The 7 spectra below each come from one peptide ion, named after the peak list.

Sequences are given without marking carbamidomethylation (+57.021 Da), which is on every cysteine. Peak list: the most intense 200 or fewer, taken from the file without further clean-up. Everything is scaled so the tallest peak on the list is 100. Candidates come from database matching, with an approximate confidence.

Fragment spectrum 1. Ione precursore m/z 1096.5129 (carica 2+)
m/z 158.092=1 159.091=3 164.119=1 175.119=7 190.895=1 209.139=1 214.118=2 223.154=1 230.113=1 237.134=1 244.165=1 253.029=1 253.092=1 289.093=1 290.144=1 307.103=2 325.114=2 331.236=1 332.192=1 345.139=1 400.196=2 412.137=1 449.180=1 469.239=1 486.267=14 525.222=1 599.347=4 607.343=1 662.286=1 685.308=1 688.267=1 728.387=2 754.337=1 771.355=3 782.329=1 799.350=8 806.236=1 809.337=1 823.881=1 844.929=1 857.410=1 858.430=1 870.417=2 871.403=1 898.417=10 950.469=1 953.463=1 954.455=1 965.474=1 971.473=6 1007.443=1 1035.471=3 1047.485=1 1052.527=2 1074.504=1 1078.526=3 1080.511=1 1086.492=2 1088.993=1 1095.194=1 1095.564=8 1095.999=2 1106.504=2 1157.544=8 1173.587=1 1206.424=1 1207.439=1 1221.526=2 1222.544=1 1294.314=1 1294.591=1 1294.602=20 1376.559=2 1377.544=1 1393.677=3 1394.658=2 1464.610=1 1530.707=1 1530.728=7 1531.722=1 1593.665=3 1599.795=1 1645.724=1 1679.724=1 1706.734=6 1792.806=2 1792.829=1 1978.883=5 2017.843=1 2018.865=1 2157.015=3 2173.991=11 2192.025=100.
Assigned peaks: 175.119 y1 +R; 290.144 y2 +D; 486.267 y4 +PV; 599.347 y5 +I; 728.387 y6 +E; 971.473 y8 +NE; 1086.492 y9 +D; 1157.544 y10 +A; 1294.602 y11 +H; 1393.677 y12 +V; 1530.728 y13 +H; 1645.724 y14 +D; 1792.806 y15 +F; 1978.883 y16 +W; 214.118 b2 +VN; 400.196 b3 +W; 662.286 b5 +FD; 799.350 b6 +H; 898.417 b7 +V; 1035.471 b8 +H; 1106.504 b9 +A; 1221.526 b10 +D; 1464.610 b12 +NE; 1593.665 b13 +E; 1706.734 b14 +I; 158.092 y1-NH3; 469.239 y4-NH3; 953.463 y8-H2O; 954.455 y8-NH3; 782.329 b6-NH3; 771.355 a6; 870.417 a7; 209.139 internal HV-CO; 237.134 internal HV; 253.092 internal DH; 449.180 internal WFD; 159.091 immonium W; 1531.722 y13 M+1
Peptide call: VNWFDHVHADNEEIPVDR (confidence 99%)
Calculated monoisotopic mass: 2191.0083 Da
Mass error: +1.4 ppm
Explained intensity: 46%
Bond coverage: 14 of 17
Residues the ladder does not order: V1-N2, N11-E12, P15-V16

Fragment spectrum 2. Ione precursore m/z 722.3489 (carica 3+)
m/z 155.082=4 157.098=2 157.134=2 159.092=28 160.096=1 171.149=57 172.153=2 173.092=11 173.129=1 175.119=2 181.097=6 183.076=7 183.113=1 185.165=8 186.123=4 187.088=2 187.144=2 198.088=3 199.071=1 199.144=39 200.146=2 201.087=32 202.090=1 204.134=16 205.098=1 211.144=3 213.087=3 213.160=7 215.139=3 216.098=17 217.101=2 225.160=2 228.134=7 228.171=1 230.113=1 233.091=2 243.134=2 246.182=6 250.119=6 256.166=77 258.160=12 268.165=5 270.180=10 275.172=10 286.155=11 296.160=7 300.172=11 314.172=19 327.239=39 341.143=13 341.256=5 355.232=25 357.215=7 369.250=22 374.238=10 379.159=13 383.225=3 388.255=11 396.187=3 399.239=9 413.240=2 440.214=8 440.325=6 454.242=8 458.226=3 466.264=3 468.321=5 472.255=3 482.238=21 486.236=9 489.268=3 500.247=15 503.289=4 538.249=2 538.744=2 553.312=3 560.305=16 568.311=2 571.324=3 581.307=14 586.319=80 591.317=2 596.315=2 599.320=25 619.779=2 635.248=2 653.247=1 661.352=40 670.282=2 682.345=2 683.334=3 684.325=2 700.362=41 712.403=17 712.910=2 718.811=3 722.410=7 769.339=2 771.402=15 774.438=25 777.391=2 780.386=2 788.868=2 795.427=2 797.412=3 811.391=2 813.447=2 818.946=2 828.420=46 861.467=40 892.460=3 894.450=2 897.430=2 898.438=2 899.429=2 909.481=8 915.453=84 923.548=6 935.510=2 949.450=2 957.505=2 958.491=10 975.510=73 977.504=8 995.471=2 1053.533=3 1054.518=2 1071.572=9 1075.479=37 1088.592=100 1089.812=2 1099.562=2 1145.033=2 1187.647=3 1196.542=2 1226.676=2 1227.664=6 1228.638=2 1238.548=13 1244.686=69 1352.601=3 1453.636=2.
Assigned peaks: 246.182 y2 +VK; 374.238 y3 +Q; 489.268 y4 +D; 586.319 y5 +P; 700.362 y6 +N; 771.402 y7 +A; 828.420 y8 +G; 915.453 y9 +S; 458.226 y9^2; 1075.479 y10 +C; 538.249 y10^2; 1238.548 y11 +Y; 619.779 y11^2; 1352.601 y12 +N; 1453.636 y13 +T; 201.087 b2 +EA; 314.172 b3 +I; 500.247 b4 +W; 599.320 b5 +V; 712.403 b6 +I; 813.447 b7 +T; 228.171 y2-H2O; 357.215 y3-NH3; 568.311 y5-H2O; 682.345 y6-H2O; 683.334 y6-NH3; 811.391 y8-NH3; 897.430 y9-H2O; 898.438 y9-NH3; 718.811 y13-NH3^2; 183.076 b2-H2O; 296.160 b3-H2O; 482.238 b4-H2O; 581.307 b5-H2O; 909.481 b8-H2O; 173.092 a2; 472.255 a4; 571.324 a5; 198.088 internal SGA-H2O; 216.098 internal SGA; 341.143 internal PDQ; 379.159 internal TNY; 399.239 internal IWV; 440.214 internal PDQV; 159.092 immonium W; 160.096 immonium W M+1; 202.090 b2 M+1; 217.101 internal SGA M+1
Peptide call: EAIWVITNYCSGANPDQVK (confidence 99%)
Calculated monoisotopic mass: 2164.0259 Da
Mass error: -0.5 ppm
Explained intensity: 41%
Bond coverage: 16 of 18
Residues the ladder does not order: E1-A2, V18-K19

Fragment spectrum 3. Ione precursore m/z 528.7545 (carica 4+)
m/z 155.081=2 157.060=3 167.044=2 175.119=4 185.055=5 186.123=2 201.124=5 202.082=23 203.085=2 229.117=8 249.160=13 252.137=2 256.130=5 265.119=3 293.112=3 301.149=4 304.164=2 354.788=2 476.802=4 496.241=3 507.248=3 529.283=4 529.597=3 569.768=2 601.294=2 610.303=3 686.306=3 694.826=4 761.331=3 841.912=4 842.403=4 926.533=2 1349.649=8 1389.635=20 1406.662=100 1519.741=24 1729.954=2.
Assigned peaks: 175.119 y1 +R; 1349.649 y12; 1406.662 y13 +G; 1519.741 y14 +I; 507.248 y14^3; 841.912 y15^2 +Y; 202.082 b2 +SN; 301.149 b3 +V; 1389.635 y13-NH3; 694.826 y13-H2O^2; 185.055 b2-NH3; 186.123 internal GK; 201.124 internal VE-CO; 229.117 internal VE; 265.119 internal EY-CO; 293.112 internal EY; 203.085 b2 M+1
Peptide call: SNVEYIGSANNHNNHTGKR (confidence 90%)
Calculated monoisotopic mass: 2110.9893 Da
Mass error: -0.2 ppm
Explained intensity: 76%
Bond coverage: 7 of 18
Residues the ladder does not order: S1-N2, S8-K18

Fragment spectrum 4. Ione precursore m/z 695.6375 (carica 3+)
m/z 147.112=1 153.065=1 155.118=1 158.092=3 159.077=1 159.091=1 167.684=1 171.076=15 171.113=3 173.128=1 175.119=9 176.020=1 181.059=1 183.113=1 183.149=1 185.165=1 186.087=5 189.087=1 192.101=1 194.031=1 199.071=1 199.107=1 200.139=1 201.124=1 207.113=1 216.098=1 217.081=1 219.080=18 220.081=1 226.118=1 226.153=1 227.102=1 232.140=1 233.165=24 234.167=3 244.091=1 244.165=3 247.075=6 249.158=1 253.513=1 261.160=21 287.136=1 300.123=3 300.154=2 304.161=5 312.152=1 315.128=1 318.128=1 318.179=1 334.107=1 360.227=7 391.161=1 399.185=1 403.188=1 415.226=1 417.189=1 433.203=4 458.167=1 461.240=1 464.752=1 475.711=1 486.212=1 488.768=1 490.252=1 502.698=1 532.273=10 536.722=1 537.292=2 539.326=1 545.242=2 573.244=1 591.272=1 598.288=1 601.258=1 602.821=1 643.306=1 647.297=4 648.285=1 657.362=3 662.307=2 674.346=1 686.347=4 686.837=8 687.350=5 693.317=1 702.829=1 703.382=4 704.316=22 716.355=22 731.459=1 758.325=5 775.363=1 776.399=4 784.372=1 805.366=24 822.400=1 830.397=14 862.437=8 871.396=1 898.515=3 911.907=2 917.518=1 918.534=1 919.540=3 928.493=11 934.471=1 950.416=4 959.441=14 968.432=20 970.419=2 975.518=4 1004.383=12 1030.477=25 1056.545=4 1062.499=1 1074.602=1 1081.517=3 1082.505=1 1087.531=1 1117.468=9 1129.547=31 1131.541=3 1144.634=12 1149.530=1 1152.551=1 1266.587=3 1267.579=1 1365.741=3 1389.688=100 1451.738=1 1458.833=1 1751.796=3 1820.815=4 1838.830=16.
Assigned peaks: 175.119 y1 +R; 304.161 y2 +E; 433.203 y3 +E; 532.273 y4 +V; 647.297 y5 +D; 704.316 y6 +G; 805.366 y7 +T; 403.188 y7^2; 968.432 y8 +Y; 1081.517 y9 +L; 1152.551 y10 +A; 1266.587 y11 +N; 1751.796 y15; 1838.830 y16 +S; 247.075 b2 +DM; 334.107 b3 +S; 1004.383 b9; 502.698 b9^2; 1117.468 b10 +L; 158.092 y1-NH3; 287.136 y2-NH3; 950.416 y8-H2O; 475.711 y8-H2O^2; 693.317 y12-H2O^2; 1820.815 y16-H2O; 458.167 b8-H2O^2; 219.080 a2; 486.212 internal GQYH; 220.081 a2 M+1
Peptide call: DMSGQYHNALYTGDVEER (confidence 99%)
Calculated monoisotopic mass: 2083.8905 Da
Mass error: +0.1 ppm
Explained intensity: 29%
Bond coverage: 13 of 17
Residues the ladder does not order: D1-M2, G4-H7

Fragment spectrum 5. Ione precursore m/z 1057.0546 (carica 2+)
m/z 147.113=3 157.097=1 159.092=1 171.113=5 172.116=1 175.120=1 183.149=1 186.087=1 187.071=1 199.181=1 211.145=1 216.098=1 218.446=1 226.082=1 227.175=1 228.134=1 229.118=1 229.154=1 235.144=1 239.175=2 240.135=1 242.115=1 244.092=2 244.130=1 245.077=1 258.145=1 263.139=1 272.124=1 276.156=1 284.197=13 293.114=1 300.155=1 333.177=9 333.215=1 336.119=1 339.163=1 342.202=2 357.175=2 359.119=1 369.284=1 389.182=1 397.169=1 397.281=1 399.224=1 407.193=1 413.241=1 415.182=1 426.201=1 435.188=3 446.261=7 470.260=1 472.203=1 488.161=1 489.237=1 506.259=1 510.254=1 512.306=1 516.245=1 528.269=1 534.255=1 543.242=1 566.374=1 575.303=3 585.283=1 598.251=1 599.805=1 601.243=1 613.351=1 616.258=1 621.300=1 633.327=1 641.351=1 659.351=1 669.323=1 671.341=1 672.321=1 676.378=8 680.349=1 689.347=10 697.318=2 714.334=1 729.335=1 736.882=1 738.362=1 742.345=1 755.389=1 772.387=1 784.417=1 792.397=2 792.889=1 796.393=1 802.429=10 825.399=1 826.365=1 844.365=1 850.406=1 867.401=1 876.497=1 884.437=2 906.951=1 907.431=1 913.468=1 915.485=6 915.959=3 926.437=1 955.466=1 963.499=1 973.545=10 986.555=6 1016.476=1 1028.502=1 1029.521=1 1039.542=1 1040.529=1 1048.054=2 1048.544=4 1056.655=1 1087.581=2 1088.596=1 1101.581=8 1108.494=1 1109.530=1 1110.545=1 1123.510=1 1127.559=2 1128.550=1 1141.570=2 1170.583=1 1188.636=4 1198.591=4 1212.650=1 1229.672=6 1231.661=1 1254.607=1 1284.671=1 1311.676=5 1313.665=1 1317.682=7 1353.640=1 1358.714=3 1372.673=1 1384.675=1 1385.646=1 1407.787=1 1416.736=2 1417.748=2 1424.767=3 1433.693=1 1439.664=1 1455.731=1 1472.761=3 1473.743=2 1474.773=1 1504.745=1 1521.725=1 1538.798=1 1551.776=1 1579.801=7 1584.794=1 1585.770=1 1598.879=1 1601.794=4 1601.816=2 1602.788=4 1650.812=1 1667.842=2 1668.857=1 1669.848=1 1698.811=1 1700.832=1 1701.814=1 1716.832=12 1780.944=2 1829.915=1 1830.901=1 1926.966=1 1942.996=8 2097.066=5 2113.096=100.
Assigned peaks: 147.113 y1 +K; 276.156 y2 +E; 333.177 y3 +G; 446.261 y4 +L; 575.303 y5 +E; 689.347 y6 +N; 802.429 y7 +I; 986.555 y9 +AI; 1101.581 y10 +D; 1229.672 y11 +K; 1358.714 y12 +E; 1472.761 y13 +N; 736.882 y13^2; 1601.794 y14 +E; 1716.832 y15 +D; 1829.915 y16 +L; 1942.996 y17 +L; 171.113 b2 +GI; 284.197 b3 +L; 397.281 b4 +L; 512.306 b5 +D; 641.351 b6 +E; 755.389 b7 +N; 884.437 b8 +E; 1127.559 b10 +KD; 1198.591 b11 +A; 599.805 b11^2; 1311.676 b12 +I; 1424.767 b13 +I; 1538.798 b14 +N; 1667.842 b15 +E; 1780.944 b16 +L; 258.145 y2-H2O; 671.341 y6-H2O; 672.321 y6-NH3; 784.417 y7-H2O; 1212.650 y11-NH3; 1455.731 y13-NH3; 792.397 y14-H2O^2; 1698.811 y15-H2O; 850.406 y15-NH3^2; 906.951 y16-NH3^2; 738.362 b7-NH3; 1650.812 b15-NH3; 369.284 a4; 1048.054 precursor-H2O^2; 1048.544 precursor-NH3^2; 2113.096 precursor; 187.071 internal DA; 199.181 internal IL-CO; 216.098 internal EN-CO; 226.082 internal EN-H2O; 227.175 internal IL; 228.134 internal IN; 229.118 internal LD; 244.092 internal EN; 244.130 internal KD; 245.077 internal DE; 300.155 internal DAI; 342.202 internal LLD; 357.175 internal INE; 359.119 internal DEN; 413.241 internal DAII; 470.260 internal IINE; 472.203 internal LDEN; 488.161 internal DENE; 172.116 b2 M+1; 1602.788 y14 M+1; 1668.857 b15 M+1; 1669.848 b15 M+2
Peptide call: GILLDENEKDAIINELGEK (confidence 99%)
Calculated monoisotopic mass: 2112.0950 Da
Mass error: -0.2 ppm
Explained intensity: 69%
Bond coverage: 17 of 18
Residues the ladder does not order: G1-I2

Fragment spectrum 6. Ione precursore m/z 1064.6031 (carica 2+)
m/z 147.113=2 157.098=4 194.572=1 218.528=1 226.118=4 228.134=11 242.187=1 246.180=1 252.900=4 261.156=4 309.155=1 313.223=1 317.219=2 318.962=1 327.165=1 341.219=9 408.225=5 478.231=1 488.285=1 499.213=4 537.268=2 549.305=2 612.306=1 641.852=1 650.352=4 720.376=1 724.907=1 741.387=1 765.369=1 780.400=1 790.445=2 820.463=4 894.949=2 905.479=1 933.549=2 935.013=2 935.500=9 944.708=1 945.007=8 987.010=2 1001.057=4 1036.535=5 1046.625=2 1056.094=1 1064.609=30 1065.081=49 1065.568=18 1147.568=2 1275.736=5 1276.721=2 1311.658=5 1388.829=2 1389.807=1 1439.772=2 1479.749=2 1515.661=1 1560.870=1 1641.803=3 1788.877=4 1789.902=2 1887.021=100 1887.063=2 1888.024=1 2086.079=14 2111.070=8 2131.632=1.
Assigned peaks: 147.113 y1 +K; 246.180 y2 +V; 317.219 y3 +A; 549.305 y5 +MT; 820.463 y8 +SAI; 933.549 y9 +L; 1046.625 y10 +L; 1275.736 y12 +TQ; 1388.829 y13 +L; 1560.870 y15 +GD; 1887.021 y19; 242.187 b2 +KI; 790.445 b16^2; 935.013 y19-H2O^2; 935.500 y19-NH3^2; 724.907 b15-H2O^2; 1056.094 precursor-NH3^2; 1064.609 precursor^2; 226.118 internal PGA; 327.165 internal PGAT; 499.213 internal PGATGD; 1888.024 y19 M+1
Peptide call: KIPGATGDLTQLLSAIMTAVK (confidence 99%)
Calculated monoisotopic mass: 2127.1973 Da
Mass error: -2.7 ppm
Explained intensity: 47%
Bond coverage: 11 of 20
Residues the ladder does not order: K1-I2, P3-T6, G7-D8, T10-Q11, S14-I16, M17-T18

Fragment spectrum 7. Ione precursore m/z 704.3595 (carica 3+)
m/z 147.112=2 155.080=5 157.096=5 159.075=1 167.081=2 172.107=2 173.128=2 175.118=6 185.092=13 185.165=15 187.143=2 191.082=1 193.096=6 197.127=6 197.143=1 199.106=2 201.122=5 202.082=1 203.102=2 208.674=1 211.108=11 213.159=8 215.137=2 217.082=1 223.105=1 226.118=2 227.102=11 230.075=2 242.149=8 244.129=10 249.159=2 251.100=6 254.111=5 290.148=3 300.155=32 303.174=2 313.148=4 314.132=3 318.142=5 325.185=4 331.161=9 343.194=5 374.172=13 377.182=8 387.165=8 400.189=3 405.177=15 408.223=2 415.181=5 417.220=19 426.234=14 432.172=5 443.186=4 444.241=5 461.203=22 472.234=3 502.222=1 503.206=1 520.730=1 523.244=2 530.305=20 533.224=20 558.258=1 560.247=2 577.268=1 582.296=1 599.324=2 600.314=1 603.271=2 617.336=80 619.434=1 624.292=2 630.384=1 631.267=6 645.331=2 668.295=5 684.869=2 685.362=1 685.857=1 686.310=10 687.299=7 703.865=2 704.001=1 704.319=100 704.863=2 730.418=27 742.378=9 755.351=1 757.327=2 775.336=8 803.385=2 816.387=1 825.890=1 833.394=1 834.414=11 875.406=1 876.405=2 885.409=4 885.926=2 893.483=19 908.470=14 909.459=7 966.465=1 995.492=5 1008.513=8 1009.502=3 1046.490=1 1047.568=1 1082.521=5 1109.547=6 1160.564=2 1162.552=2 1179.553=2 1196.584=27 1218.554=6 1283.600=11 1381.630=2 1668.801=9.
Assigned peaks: 175.118 y1 +R; 303.174 y2 +Q; 417.220 y3 +N; 530.305 y4 +L; 617.336 y5 +S; 730.418 y6 +L; 893.483 y7 +Y; 1008.513 y8 +D; 1109.547 y9 +T; 1196.584 y10 +S; 1283.600 y11 +S; 742.378 y13^2 +SL; 834.414 y15^2 +PS; 242.149 b3 +GAL; 343.194 b4 +T; 444.241 b5 +T; 1381.630 b14; 400.189 y3-NH3; 599.324 y5-H2O; 600.314 y5-NH3; 1179.553 y10-NH3; 825.890 y15-NH3^2; 876.405 y16-NH3^2; 325.185 b4-H2O; 426.234 b5-H2O; 157.096 internal PS-CO; 167.081 internal PS-H2O; 173.128 internal SL-CO; 185.092 internal PS; 187.143 internal LT-CO; 197.127 internal LT-H2O; 199.106 internal TP; 201.122 internal SL; 203.102 internal TT; 215.137 internal LT; 217.082 internal TD; 300.155 internal TTP
Peptide call: GALTTPSSLSSTDYLSLNQR (confidence 99%)
Calculated monoisotopic mass: 2110.0542 Da
Mass error: +1.2 ppm
Explained intensity: 45%
Bond coverage: 15 of 19
Residues the ladder does not order: G1-L3, P6-S7, S8-L9

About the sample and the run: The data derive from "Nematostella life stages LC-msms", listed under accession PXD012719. Species of origin: Nematostella vectensis. Proteolysis: trypsin. Measurements were performed with Q Exactive as the instrument. Multiply charged fragments may be listed at their singly charged m/z, since the data were charge-deconvoluted.